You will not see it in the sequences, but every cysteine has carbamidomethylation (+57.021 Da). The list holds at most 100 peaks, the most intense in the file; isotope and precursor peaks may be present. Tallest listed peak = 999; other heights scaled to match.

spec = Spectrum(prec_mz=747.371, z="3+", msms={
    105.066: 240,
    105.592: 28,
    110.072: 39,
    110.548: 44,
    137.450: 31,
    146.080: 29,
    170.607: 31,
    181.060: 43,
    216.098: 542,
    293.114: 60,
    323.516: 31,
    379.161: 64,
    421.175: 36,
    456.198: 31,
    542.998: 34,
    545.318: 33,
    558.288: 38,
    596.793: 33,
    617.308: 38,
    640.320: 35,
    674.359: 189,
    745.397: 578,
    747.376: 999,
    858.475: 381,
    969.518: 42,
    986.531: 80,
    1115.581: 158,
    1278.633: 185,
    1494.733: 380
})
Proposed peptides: none found

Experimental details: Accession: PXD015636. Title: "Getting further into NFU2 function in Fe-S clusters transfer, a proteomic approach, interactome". Sample: Arabidopsis thaliana. Recorded for this sample: material: aerial tissues of seedlings; time: 2 weeks old; extract: anti-GFP co-immunoprecipitation after formaldehyde crosslinking. Cleavage enzyme: trypsin. Mass spectrometer: Q Exactive. The software merged each recognised isotope cluster into one peak at charge 1.